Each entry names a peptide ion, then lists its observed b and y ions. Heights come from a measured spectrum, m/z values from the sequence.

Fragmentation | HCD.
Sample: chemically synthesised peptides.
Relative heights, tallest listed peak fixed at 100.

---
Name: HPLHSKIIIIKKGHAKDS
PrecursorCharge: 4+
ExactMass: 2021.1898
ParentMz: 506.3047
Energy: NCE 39
moz: [106.050, 221.077, 234.134, 235.119, 243.135, 279.138, 286.651, 307.648, 348.203, 349.172, 350.698, 371.696, 407.240, 420.209, 435.743, 463.782, 485.262, 492.285, 520.324, 548.827, 557.268, 559.005, 572.294, 605.369, 614.289, 661.911, 700.389, 725.959, 742.384, 769.475, 813.473, 838.004, 870.479, 926.557, 983.563, 1096.647, 1209.731]
h: [50, 34, 9, 100, 25, 19, 9, 11, 59, 43, 62, 18, 57, 33, 22, 43, 37, 37, 14, 44, 20, 12, 11, 35, 68, 16, 14, 7, 72, 13, 7, 10, 58, 6, 38, 18, 6]
annotation: ["y1", "y2", "b6+++", "b2", "b4++", "y5++", "b5++", "y6++", "b3", "y3", "b6++", "y7++", "b7++", "y4", "y8++", "b8++", "b4", "y9++", "b9++", "y10++", "y5", "y15+++", "b5", "y11++", "y6", "y12++", "b6", "y13++", "y7", "y14++", "b7", "y15++", "y8", "b8", "y9", "y10", "y11"]

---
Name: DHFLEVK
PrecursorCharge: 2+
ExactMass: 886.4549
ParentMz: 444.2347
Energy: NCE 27
moz: [147.113, 246.181, 253.093, 375.224, 386.721, 400.162, 488.308, 513.246, 635.376, 642.288, 741.357]
h: [40, 70, 100, 7, 41, 40, 19, 21, 81, 60, 12]
annotation: ["y1", "y2", "b2", "y3", "y6++", "b3", "y4", "b4", "y5", "b5", "b6"]

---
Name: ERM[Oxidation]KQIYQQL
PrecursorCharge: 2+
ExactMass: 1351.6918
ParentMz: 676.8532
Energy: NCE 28
moz: [132.102, 260.160, 286.151, 388.219, 401.716, 433.186, 483.247, 547.277, 551.282, 561.281, 611.306, 612.332, 664.366, 689.340, 792.425, 802.424, 920.520, 965.487, 1067.555, 1093.546, 1221.604]
h: [6, 93, 9, 33, 10, 9, 12, 59, 27, 25, 100, 30, 9, 48, 5, 94, 4, 99, 3, 100, 3]
annotation: ["y1", "y2", "b2", "y3", "b6++", "b3", "b7++", "b8++", "y4", "b4", "b9++", "y9++", "y5", "b5", "y6", "b6", "y7", "b7", "y8", "b8", "b9"]

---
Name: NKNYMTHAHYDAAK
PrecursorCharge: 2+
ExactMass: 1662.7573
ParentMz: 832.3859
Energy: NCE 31
moz: [147.113, 218.150, 243.145, 289.187, 357.188, 404.214, 520.251, 567.277, 688.296, 704.336, 711.317, 723.815, 752.340, 759.333, 775.373, 889.398, 912.432, 960.436, 1013.480, 1097.495, 1144.520, 1260.558, 1307.584, 1375.585, 1421.627]
h: [26, 25, 54, 74, 47, 46, 19, 48, 27, 53, 73, 27, 16, 68, 79, 35, 48, 31, 72, 30, 61, 18, 82, 27, 100]
annotation: ["y1", "y2", "b2", "y3", "b3", "y4", "b4", "y5", "b11++", "y6", "y12++", "b12++", "b6", "b13++", "y7", "b7", "y8", "b8", "y9", "b9", "y10", "b10", "y11", "b11", "y12"]

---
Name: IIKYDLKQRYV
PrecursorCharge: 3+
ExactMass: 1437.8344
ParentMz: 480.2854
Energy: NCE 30
moz: [118.086, 227.175, 347.206, 355.270, 403.748, 437.251, 461.261, 518.334, 542.793, 565.309, 606.840, 633.361, 663.382, 693.404, 806.488, 921.515, 1084.579]
h: [5, 6, 10, 1, 36, 5, 3, 1, 19, 33, 100, 13, 47, 11, 7, 9, 11]
annotation: ["y1", "b2", "y5++", "b3", "y6++", "y3", "y7++", "b4", "y8++", "y4", "y9++", "b5", "y10++", "y5", "y6", "y7", "y8"]

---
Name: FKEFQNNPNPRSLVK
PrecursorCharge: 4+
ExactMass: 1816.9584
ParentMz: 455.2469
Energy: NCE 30
moz: [147.113, 246.181, 276.171, 304.187, 340.674, 350.229, 397.695, 405.213, 407.251, 454.717, 455.777, 512.799, 552.282, 557.637, 569.820, 633.849, 680.340, 699.451, 794.383, 813.494, 910.547]
h: [12, 3, 7, 14, 2, 12, 2, 11, 8, 2, 100, 11, 10, 2, 14, 2, 5, 21, 7, 6, 8]
annotation: ["y1", "y2", "b2", "y8+++", "b5++", "y6++", "b6++", "b3", "y7++", "b7++", "y8++", "y9++", "b4", "y14+++", "y10++", "y11++", "b5", "y6", "b6", "y7", "y8"]

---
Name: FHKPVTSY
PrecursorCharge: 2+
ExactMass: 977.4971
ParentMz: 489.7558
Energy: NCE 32
moz: [182.081, 269.113, 285.135, 355.703, 370.161, 399.219, 413.230, 416.222, 510.282, 566.282, 609.351, 694.377, 710.398, 797.430, 831.436]
h: [72, 60, 100, 3, 6, 7, 21, 42, 2, 16, 11, 42, 8, 6, 6]
annotation: ["y1", "y2", "b2", "b6++", "y3", "b7++", "b3", "y7++", "b4", "y5", "b5", "y6", "b6", "b7", "y7"]

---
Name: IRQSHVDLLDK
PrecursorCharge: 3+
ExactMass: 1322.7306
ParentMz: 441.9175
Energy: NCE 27
moz: [147.113, 262.140, 270.192, 311.675, 351.705, 361.209, 375.224, 398.251, 418.722, 420.235, 475.264, 485.283, 488.308, 531.806, 589.320, 603.335, 605.831, 622.342, 702.403, 721.410, 836.437, 949.521]
h: [23, 18, 2, 50, 2, 14, 8, 2, 100, 4, 52, 11, 12, 10, 43, 38, 2, 38, 23, 5, 5, 2]
annotation: ["y1", "y2", "b2", "b5++", "y6++", "b6++", "y3", "b3", "b7++", "y7++", "b8++", "b4", "y4", "b9++", "b10++", "y5", "y10++", "b5", "y6", "b6", "b7", "b8"]

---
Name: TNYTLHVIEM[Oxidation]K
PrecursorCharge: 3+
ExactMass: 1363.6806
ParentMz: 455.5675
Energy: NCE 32
moz: [147.113, 216.098, 294.148, 318.175, 379.161, 386.705, 423.191, 443.247, 493.771, 536.275, 575.302, 632.324, 635.343, 772.402, 885.486, 986.534]
h: [33, 70, 69, 3, 12, 100, 24, 53, 46, 65, 74, 21, 74, 61, 18, 16]
annotation: ["y1", "b2", "y2", "y5++", "b3", "y6++", "y3", "y7++", "y8++", "y4", "y9++", "y10++", "y5", "y6", "y7", "y8"]

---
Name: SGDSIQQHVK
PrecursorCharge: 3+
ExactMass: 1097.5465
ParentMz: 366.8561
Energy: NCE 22
moz: [145.061, 147.113, 246.181, 260.088, 320.182, 347.120, 376.724, 383.240, 420.240, 477.754, 506.265, 511.299, 639.357, 752.441]
h: [46, 26, 13, 24, 10, 5, 22, 14, 65, 88, 100, 27, 49, 11]
annotation: ["b2", "y1", "y2", "b3", "y5++", "b4", "y6++", "y3", "y7++", "y8++", "y9++", "y4", "y5", "y6"]

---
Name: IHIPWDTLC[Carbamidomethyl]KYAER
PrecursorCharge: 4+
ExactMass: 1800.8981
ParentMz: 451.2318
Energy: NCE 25
moz: [175.119, 251.150, 269.635, 304.162, 313.829, 324.187, 333.682, 347.511, 364.234, 375.199, 381.700, 413.697, 432.224, 461.287, 470.239, 480.231, 520.763, 538.262, 578.277, 647.366, 666.357, 671.316, 762.393, 826.388, 863.441, 939.472]
h: [15, 41, 2, 6, 4, 23, 2, 12, 53, 13, 8, 55, 4, 4, 40, 4, 78, 27, 100, 6, 16, 7, 7, 19, 2, 2]
annotation: ["y1", "b2", "y4++", "y2", "y7+++", "b5++", "y5++", "y8+++", "b3", "y3", "b6++", "y6++", "b7++", "b4", "y7++", "y11+++", "y8++", "y4", "y9++", "b5", "y5", "y10++", "b6", "y6", "b7", "y7"]

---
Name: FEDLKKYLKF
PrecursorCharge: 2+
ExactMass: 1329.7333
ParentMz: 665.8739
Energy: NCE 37
moz: [166.086, 277.118, 294.181, 392.145, 407.265, 470.305, 505.229, 570.329, 583.334, 592.340, 698.424, 826.519, 924.483, 939.603, 1037.567, 1054.630]
h: [59, 54, 48, 100, 8, 10, 9, 9, 18, 13, 18, 13, 20, 7, 18, 8]
annotation: ["y1", "b2", "y2", "b3", "y3", "y7++", "b4", "y4", "b9++", "y9++", "y5", "y6", "b7", "y7", "b8", "y8"]

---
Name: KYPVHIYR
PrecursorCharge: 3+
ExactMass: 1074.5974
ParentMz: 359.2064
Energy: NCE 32
moz: [175.119, 195.113, 292.166, 294.666, 313.176, 338.182, 344.200, 389.218, 392.727, 451.266, 474.259, 488.287, 588.325, 687.394, 784.446]
h: [30, 1, 3, 94, 1, 49, 15, 1, 34, 87, 6, 5, 100, 50, 22]
annotation: ["y1", "b3++", "b2", "y4++", "b5++", "y2", "y5++", "b3", "y6++", "y3", "y7++", "b4", "y4", "y5", "y6"]